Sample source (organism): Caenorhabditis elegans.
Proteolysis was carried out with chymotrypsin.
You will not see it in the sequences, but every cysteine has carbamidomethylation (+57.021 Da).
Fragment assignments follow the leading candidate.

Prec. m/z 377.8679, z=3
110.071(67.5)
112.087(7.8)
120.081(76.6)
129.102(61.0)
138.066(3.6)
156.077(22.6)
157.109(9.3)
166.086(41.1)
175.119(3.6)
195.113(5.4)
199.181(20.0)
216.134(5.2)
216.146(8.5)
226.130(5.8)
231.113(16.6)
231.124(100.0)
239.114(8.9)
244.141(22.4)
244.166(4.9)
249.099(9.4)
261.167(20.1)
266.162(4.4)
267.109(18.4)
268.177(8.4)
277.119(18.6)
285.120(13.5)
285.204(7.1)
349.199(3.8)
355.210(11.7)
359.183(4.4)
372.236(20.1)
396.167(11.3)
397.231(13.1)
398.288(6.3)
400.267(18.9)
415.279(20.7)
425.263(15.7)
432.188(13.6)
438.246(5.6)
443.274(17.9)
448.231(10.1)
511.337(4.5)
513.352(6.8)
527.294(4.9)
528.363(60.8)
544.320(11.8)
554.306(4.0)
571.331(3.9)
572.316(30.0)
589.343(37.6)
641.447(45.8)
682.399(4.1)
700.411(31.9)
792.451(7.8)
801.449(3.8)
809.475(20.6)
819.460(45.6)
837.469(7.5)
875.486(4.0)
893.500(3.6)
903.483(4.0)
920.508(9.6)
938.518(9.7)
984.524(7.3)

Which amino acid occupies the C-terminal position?
F (phenylalanine).

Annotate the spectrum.
166.09: y1+ +F; 432.19: y3+ +HE; 244.14: b2+ +RS; 372.24: b3+ +K; 443.27: b4+ +A; 572.32: b5+ +E; 700.41: b6+ +K; 837.47: b7+ +H; 277.12: y2-H2O+; 226.13: b2-H2O+; 355.21: b3-NH3+; 425.26: b4-H2O+; 554.31: b5-H2O+; 682.40: b6-H2O+; 819.46: b7-H2O+; 216.15: a2+; 415.28: a4+; 544.32: a5+; 809.48: a7+; 110.07: H immonium; 112.09: R-NH3 immonium; 120.08: F immonium

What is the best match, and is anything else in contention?
RSKAEKHEF
Est. probability: 99%
Next best: nothing close